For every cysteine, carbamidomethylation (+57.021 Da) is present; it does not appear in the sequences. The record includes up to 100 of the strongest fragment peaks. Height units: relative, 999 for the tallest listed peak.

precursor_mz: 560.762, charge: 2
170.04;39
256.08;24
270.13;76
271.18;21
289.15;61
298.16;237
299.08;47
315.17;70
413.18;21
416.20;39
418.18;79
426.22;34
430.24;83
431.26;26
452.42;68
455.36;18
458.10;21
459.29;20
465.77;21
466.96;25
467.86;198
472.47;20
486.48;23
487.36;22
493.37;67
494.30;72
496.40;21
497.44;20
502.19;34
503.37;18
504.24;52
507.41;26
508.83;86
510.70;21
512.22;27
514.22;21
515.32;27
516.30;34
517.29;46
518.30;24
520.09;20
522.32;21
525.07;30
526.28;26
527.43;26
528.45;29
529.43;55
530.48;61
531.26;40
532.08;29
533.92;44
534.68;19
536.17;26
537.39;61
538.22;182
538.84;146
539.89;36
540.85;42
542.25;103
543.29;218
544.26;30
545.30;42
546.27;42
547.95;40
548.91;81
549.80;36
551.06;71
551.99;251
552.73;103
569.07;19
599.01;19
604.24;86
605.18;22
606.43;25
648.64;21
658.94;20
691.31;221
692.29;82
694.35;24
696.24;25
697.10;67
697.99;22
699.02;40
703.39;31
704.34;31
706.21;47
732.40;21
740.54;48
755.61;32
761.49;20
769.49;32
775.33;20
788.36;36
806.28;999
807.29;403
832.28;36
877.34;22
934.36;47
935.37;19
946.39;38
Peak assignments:
- y3, 289.15
- b2-NH3, 298.16
- b2, 315.17
- b3-NH3, 413.18
- y4, 418.18
- b3, 430.24
- b3 isotope, 431.26
- y8(2+), 467.86
- b4, 517.29
- p-H2O(2+), 551.99
- p-NH3(2+), 552.73
- y5, 604.24
- y5 isotope, 605.18
- y6, 691.31
- y6 isotope, 692.29
- b5, 703.39
- y7-H2O, 788.36
- y7, 806.28
- y7 isotope, 807.29
- b6, 832.28
- y8, 934.36
- y8 isotope, 935.37
- b8, 946.39
Putative IDs: {"WKDSWEGGR": "99%"}
Modifications: none
Formula: C50H69N15O15
Matched intensity: 50%
Bond coverage: 7 of 8
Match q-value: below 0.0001
Species: Mus musculus
Stretches of unproven order: none

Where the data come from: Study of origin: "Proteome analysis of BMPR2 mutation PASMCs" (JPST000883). The sample comes from Mus musculus. Sample conditions: material: pulmonary artery smooth muscle cells; genotype: BMPR2 mutant, PERK conditional knockout; treatment: hypoxia. Peptides were produced with trypsin as the protease. Instrument: Orbitrap Fusion ETD. The fragment scans are low resolution (about ±0.5 m/z).